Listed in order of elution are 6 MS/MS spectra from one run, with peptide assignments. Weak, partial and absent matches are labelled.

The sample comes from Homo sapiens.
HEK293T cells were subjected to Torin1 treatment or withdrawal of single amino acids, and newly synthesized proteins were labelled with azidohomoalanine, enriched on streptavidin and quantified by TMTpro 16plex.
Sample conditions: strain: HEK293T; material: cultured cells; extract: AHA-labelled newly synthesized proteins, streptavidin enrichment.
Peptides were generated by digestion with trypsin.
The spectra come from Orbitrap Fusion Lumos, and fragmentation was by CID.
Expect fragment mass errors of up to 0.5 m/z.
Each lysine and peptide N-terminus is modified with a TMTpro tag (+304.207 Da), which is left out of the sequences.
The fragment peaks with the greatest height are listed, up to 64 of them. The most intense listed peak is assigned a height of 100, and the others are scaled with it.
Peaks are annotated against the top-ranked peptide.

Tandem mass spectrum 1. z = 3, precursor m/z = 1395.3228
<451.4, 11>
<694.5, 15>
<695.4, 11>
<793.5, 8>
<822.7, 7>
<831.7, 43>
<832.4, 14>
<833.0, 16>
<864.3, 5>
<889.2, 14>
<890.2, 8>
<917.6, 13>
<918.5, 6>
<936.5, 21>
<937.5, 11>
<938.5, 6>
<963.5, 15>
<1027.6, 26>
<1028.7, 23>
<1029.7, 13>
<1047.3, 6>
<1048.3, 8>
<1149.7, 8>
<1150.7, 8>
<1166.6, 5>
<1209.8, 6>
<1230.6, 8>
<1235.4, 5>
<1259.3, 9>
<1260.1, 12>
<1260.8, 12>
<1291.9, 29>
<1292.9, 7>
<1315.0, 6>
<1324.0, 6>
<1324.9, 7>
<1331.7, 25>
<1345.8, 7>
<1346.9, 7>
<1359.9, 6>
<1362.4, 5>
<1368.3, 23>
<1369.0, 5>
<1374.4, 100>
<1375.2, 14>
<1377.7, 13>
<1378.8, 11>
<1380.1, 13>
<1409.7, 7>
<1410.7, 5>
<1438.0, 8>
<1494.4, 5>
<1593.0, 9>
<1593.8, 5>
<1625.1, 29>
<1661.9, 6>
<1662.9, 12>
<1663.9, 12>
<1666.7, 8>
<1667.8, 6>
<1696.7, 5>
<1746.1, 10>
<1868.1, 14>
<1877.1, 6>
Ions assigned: 451.4 (y1 +K), 694.5 (y4 +SGV), 793.5 (y5 +V), 1027.6 (y7 +PH), 1661.9 (y13), 831.7 (y13^2), 889.2 (y14^2 +D), 1047.3 (y18^2), 1230.6 (y21^2 +YGF), 1259.3 (y22^2 +G), 1324.0 (y23^2 +E), 936.5 (b7), 1209.8 (y9-H2O), 937.5 (b7 iso1)
Proposed peptide: QGSGSSQPM[+15.9949]EVQEGYGFGSGDDPYSSAEPHVSGVK via the M+2 peak
Conf.: favoured

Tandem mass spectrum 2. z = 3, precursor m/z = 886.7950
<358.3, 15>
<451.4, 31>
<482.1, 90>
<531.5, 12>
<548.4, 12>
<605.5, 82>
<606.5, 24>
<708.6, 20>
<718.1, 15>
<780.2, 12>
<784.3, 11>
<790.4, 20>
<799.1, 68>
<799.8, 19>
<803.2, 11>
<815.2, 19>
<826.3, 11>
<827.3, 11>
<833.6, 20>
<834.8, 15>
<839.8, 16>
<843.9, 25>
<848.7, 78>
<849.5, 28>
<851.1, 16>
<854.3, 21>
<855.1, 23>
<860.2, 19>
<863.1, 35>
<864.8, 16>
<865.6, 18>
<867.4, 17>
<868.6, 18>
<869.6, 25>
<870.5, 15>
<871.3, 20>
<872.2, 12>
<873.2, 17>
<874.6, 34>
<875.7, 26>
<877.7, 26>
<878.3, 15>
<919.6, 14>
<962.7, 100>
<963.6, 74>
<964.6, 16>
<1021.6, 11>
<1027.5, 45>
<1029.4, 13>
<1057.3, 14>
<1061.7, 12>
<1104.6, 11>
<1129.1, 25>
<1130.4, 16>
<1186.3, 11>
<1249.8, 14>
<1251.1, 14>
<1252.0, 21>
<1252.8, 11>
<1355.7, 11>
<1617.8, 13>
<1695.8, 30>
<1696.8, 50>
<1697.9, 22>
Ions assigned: 451.4 (y1 +K), 605.5 (y3 +PG), 865.6 (y5 +M[+15.9949]L), 962.7 (y6 +P), 482.1 (y6^2), 1061.7 (y7 +V), 531.5 (y7^2), 874.6 (b6), 1104.6 (b8 +N[+0.9840]D), 718.1 (b11^2 +NSE), 799.1 (b12^2 +Y), 1696.8 (b13 +V), 848.7 (b13^2), 1027.5 (b16^2 +PM[+15.9949]L), 790.4 (b12-H2O^2), 548.4 (a3), 606.5 (y3 iso1), 963.6 (y6 iso1), 1697.9 (b13 iso1)
Proposed peptide: SSPLGQN[+0.9840]DNSEYVPM[+15.9949]LPGK
Conf.: outside chance
Other contenders: SSPLGQNDN[+0.9840]SEYVPM[+15.9949]LPGK (outside chance); SSPLGQ[+0.9840]NDNSEYVPM[+15.9949]LPGK (outside chance)
The site of the modification is ambiguous.

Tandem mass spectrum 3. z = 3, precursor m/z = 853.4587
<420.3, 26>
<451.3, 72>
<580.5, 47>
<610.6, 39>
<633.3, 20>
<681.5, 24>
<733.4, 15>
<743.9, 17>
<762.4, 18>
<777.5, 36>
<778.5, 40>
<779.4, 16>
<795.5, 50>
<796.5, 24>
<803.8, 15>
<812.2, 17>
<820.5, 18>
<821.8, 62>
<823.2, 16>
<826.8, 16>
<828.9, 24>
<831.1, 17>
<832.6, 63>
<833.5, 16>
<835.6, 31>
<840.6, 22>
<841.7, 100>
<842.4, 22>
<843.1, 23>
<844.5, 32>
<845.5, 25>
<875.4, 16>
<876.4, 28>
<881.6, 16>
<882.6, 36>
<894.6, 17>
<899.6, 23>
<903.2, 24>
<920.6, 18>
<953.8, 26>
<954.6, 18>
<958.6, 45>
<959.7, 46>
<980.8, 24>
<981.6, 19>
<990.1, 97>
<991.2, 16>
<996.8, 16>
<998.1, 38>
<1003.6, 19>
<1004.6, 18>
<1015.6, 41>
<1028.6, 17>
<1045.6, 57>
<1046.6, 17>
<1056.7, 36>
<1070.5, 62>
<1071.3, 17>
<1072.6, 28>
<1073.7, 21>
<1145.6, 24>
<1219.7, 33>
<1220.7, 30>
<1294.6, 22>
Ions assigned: 451.3 (y1 +K), 580.5 (y2 +E), 681.5 (y3 +T), 795.5 (y4 +N), 894.6 (y5 +V), 958.6 (b6), 1072.6 (b7 +N), 1219.7 (b8 +F), 610.6 (b8^2), 832.6 (b12^2), 796.5 (y4 iso1), 1073.7 (b7 iso1), 1220.7 (b8 iso1)
Proposed peptide: VNVDIINFGEEEVNTEK via the M+1 peak
Conf.: outside chance
Other contenders: VNVDIIN[+0.9840]FGEEEVNTEK (outside chance); VN[+0.9840]VDIINFGEEEVNTEK (outside chance)

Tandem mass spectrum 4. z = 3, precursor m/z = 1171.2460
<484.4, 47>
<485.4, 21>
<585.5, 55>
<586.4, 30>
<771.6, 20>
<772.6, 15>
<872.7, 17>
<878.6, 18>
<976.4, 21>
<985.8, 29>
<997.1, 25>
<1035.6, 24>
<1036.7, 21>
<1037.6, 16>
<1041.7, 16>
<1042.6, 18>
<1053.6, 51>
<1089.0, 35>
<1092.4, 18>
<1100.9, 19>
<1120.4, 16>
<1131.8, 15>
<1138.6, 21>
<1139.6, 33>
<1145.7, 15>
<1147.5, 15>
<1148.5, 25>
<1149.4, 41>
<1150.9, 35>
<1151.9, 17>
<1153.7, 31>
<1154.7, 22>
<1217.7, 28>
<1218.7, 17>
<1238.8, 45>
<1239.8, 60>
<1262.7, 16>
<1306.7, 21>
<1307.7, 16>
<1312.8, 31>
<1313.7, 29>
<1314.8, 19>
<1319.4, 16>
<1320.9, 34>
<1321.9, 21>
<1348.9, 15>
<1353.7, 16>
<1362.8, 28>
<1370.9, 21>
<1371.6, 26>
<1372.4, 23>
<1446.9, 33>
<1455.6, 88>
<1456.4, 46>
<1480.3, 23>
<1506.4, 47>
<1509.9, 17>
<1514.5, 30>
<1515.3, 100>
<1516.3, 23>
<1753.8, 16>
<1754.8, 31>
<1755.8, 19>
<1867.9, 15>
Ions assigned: 484.4 (y4), 585.5 (y5 +T), 771.6 (y7 +SV), 872.7 (y8 +T), 1035.6 (y9 +Y), 1312.8 (y11 +NY), 878.6 (b5), 1138.6 (b7 +EM), 1353.7 (b9 +NT), 1753.8 (b13), 1867.9 (b14 +N), 1238.8 (b19^2), 1370.9 (b21^2 +YT), 1514.5 (b24^2 +SVT), 1041.7 (b16-H2O^2), 485.4 (y4 iso1), 1313.7 (y11 iso1)
Proposed peptide: NQAFIEMNTEEAANTMVNYYTSVTPVLR via the M+1 peak
Conf.: uncertain
Other contenders: NQAFIEMNTEEAAN[+0.9840]TMVNYYTSVTPVLR (outside chance); NQAFIEMN[+0.9840]TEEAANTMVNYYTSVTPVLR (outside chance); NQAFIEMNTEEAANTMVN[+0.9840]YYTSVTPVLR (outside chance)

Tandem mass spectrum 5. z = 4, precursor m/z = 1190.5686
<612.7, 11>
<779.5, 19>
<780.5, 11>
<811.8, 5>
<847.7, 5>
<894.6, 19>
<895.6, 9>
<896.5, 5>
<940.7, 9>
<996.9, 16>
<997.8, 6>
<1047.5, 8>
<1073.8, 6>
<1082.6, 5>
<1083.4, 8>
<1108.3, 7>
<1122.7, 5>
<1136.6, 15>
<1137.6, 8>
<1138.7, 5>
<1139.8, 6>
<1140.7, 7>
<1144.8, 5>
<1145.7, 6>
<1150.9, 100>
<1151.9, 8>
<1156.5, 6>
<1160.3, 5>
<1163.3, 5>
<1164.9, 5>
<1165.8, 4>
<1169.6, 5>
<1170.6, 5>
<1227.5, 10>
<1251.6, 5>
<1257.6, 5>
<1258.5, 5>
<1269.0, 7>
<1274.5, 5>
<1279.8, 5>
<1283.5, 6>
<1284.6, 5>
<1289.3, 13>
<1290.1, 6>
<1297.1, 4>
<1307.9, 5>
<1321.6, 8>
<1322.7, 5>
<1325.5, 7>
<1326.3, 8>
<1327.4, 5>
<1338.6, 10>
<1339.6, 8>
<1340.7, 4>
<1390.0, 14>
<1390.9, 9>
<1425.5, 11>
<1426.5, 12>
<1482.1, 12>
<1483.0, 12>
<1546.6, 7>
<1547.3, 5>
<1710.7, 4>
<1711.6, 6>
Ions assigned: 779.5 (y6), 894.6 (y7 +D), 1251.6 (y10 +NGW), 1338.6 (y11 +S), 612.7 (b5^2), 996.9 (b12^2), 1139.8 (b15^2 +TAN), 1325.5 (b18^2 +EEL), 1390.0 (b19^2 +E), 1425.5 (b20^2 +A), 1482.1 (b21^2 +L), 1546.6 (b22^2 +E), 1321.6 (y11-NH3), 780.5 (y6 iso1), 895.6 (y7 iso1), 1322.7 (y11-NH3 iso1), 1339.6 (y11 iso1)
Proposed peptide: EKDLEPWDAGELTANEELEALENDVSNGWDPNDMFR via the M+2 peak
Conf.: uncertain
Other contenders: EKDLEPWDAGELTAN[+0.9840]EELEALENDVSNGWDPNDMFR via the M+1 peak (outside chance); EKDLEPWDAGELTANEELEALENDVSN[+0.9840]GWDPNDMFR via the M+1 peak (outside chance)
Either deamidation, or the instrument picked a heavier isotope.

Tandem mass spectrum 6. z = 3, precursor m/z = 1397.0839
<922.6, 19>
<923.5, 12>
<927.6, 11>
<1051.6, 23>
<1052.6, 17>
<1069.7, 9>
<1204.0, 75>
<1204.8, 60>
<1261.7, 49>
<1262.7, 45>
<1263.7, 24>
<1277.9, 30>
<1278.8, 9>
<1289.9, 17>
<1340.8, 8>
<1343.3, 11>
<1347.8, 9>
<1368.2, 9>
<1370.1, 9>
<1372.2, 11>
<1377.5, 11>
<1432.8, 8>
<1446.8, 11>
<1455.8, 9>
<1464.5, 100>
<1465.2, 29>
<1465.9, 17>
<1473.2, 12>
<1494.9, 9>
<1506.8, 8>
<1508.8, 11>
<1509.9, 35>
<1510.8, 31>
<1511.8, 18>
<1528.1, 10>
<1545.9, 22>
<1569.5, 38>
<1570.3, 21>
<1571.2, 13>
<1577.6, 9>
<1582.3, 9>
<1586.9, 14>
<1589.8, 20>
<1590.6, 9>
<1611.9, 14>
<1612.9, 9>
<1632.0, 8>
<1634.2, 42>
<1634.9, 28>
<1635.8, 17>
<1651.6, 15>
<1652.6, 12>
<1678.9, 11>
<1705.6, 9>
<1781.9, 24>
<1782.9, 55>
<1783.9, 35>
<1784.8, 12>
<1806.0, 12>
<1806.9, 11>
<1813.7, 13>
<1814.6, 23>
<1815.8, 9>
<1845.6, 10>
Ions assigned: 927.6 (y5), 1069.7 (y7 +AA), 1509.9 (y11), 1204.0 (y19^2), 922.6 (b6), 1051.6 (b7 +E), 1261.7 (b9 +PI), 1634.9 (b12 +PFE), 1781.9 (b13 +F), 1340.8 (b10-H2O), 923.5 (b6 iso1), 1262.7 (b9 iso1), 1510.8 (y11 iso1), 1635.8 (b12 iso1)
Proposed peptide: ANYGLVEPIPFEFPPTSVQWTPETLAAFDLTK via the M+2 peak
Conf.: uncertain
Other contenders: ANYGLVEPIPFEFPPTSVQ[+0.9840]WTPETLAAFDLTK via the M+1 peak (outside chance); AN[+0.9840]YGLVEPIPFEFPPTSVQWTPETLAAFDLTK via the M+1 peak (outside chance)
Either deamidation, or the instrument picked a heavier isotope.